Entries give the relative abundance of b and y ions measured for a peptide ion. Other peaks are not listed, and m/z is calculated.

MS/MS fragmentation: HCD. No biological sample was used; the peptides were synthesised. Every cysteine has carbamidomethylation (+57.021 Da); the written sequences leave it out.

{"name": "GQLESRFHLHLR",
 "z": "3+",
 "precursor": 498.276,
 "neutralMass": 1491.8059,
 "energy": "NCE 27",
 "peak_list": {"654.370": [100, "y10++"], "597.828": [40, "y9++"], "186.087": [22, "b2"], "533.307": [19, "y8++"], "425.262": [7, "y3"], "538.346": [5, "y4"], "478.241": [4, "b8++"], "175.119": [2, "y1"], "299.171": [2, "b3"], "269.677": [2, "y4++"], "534.783": [2, "b9++"], "489.791": [2, "y7++"], "955.474": [1, "b8"], "603.312": [1, "b10++"], "818.416": [1, "b7"], "659.854": [1, "b11++"], "213.135": [1, "y3++"], "288.203": [1, "y2"], "675.405": [1, "y5"], "1068.558": [1, "b9"], "822.473": [1, "y6"], "338.206": [1, "y5++"]}}

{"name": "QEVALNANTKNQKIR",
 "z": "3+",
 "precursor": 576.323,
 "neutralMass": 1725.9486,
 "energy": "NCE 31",
 "peak_list": {"685.897": [100, "y12++"], "593.836": [94, "y10++"], "650.378": [76, "y11++"], "735.431": [64, "y13++"], "536.815": [27, "y9++"], "658.399": [20, "y5"], "258.108": [18, "b2"], "501.296": [13, "y8++"], "175.119": [11, "y1"], "799.952": [8, "y14++"], "786.494": [7, "y6"], "444.275": [7, "y7++"], "357.177": [6, "b3"], "887.542": [6, "y7"], "288.203": [5, "y2"], "416.298": [5, "y3"], "544.357": [4, "y4"], "1001.585": [4, "y8"], "393.751": [4, "y6++"], "1072.622": [3, "y9"], "1186.665": [3, "y10"], "329.703": [2, "y5++"], "428.214": [1, "b4"], "541.298": [1, "b5"]}}

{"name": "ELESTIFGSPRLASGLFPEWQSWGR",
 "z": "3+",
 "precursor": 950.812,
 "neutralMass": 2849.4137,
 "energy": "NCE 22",
 "peak_list": {"1089.548": [100, "y19++"], "1045.485": [91, "y8"], "1016.523": [82, "b19++"], "1016.013": [74, "y18++"], "523.246": [66, "y8++"], "903.475": [32, "b17++"], "596.780": [29, "y9++"], "943.987": [28, "y16++"], "829.941": [26, "b16++"], "673.340": [23, "b6"], "1146.090": [20, "y20++"], "987.503": [19, "y17++"], "1192.553": [15, "y9"], "560.256": [15, "b5"], "820.409": [14, "b7"], "819.390": [9, "y6"], "773.399": [8, "b15++"], "895.460": [7, "y15++"], "243.134": [7, "b2"], "505.252": [7, "y4"], "952.002": [7, "b18++"], "1805.943": [6, "b17"], "1658.875": [5, "b16"], "701.372": [5, "b13++"], "633.310": [5, "y5"], "964.462": [4, "b9"], "948.432": [4, "y7"], "232.140": [4, "y2"], "1305.637": [4, "y10"], "744.888": [4, "b14++"], "725.349": [3, "y12++"], "877.430": [3, "b8"], "1362.659": [3, "y11"], "1304.651": [3, "y23++"], "1449.691": [3, "y12"], "1401.737": [2, "b13"], "681.833": [2, "y11++"], "372.177": [2, "b3"], "418.220": [2, "y3"], "175.119": [2, "y1"], "1173.592": [2, "b21++"], "1217.616": [2, "b11"], "665.854": [2, "b12++"], "1109.563": [1, "b20++"], "410.198": [1, "y6++"]}}

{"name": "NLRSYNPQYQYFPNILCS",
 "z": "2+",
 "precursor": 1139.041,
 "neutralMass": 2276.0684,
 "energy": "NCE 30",
 "peak_list": {"748.374": [100, "b6"], "1574.739": [90, "b12"], "703.344": [89, "y6"], "266.081": [69, "y2"], "1427.670": [53, "b11"], "1264.607": [45, "b10"], "973.485": [43, "b8"], "1136.548": [39, "b9"], "714.339": [38, "b11++"], "850.413": [23, "y7"], "632.807": [20, "b10++"], "379.165": [19, "y3"], "634.331": [17, "b5"], "568.778": [12, "b9++"], "787.873": [10, "b12++"], "384.235": [10, "b3"], "1898.918": [7, "b15"], "949.963": [7, "b15++"], "228.134": [6, "b2"], "471.267": [6, "b4"], "1529.709": [6, "y12"], "845.426": [5, "b7"], "492.249": [5, "y4"], "1785.834": [5, "b14"]}}

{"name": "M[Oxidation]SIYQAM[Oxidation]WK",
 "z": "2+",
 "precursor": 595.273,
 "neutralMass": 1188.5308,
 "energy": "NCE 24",
 "peak_list": {"842.387": [100, "y6"], "147.113": [45, "y1"], "348.159": [44, "b3"], "235.075": [38, "b2"], "955.471": [29, "y7"], "551.265": [28, "y4"], "679.323": [18, "y5"], "480.228": [16, "y3"], "1042.503": [11, "y8"]}}

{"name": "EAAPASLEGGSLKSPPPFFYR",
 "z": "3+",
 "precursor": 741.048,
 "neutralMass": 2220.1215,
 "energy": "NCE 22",
 "peak_list": {"975.510": [100, "y18++"], "891.465": [37, "y16++"], "201.087": [27, "b2"], "272.124": [26, "b3"], "462.242": [25, "y7++"], "791.407": [24, "y14++"], "847.949": [20, "y15++"], "729.372": [17, "y5"], "926.983": [16, "y17++"], "1011.028": [15, "y19++"], "726.885": [14, "y13++"], "923.477": [11, "y7"], "826.425": [9, "y6"], "1010.509": [7, "y8"], "505.758": [7, "y8++"], "698.359": [4, "b15++"], "698.375": [4, "y12++"], "632.319": [3, "y4"], "569.806": [2, "y9++"], "649.833": [2, "b14++"], "413.716": [2, "y6++"], "640.330": [2, "b7"], "440.214": [2, "b5"], "369.177": [1, "b4"], "669.864": [1, "y11++"], "175.119": [1, "y1"], "626.348": [1, "y10++"], "1046.547": [1, "y20++"], "527.246": [1, "b6"], "1298.659": [1, "b14"]}}

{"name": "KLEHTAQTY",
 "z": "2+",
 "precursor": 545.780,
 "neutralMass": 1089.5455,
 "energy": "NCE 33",
 "peak_list": {"808.431": [100, "b7"], "283.129": [100, "y2"], "455.243": [99, "b8++"], "404.719": [90, "b7++"], "182.081": [67, "y1"], "680.373": [47, "b6"], "508.288": [31, "b4"], "909.479": [31, "b8"], "609.336": [18, "b5"], "720.331": [14, "y6"], "340.690": [13, "b6++"], "371.229": [11, "b3"], "962.458": [10, "y8"], "849.374": [9, "y7"], "411.187": [8, "y3"], "305.171": [6, "b5++"], "242.186": [3, "b2"], "583.272": [2, "y5"], "482.225": [2, "y4"]}}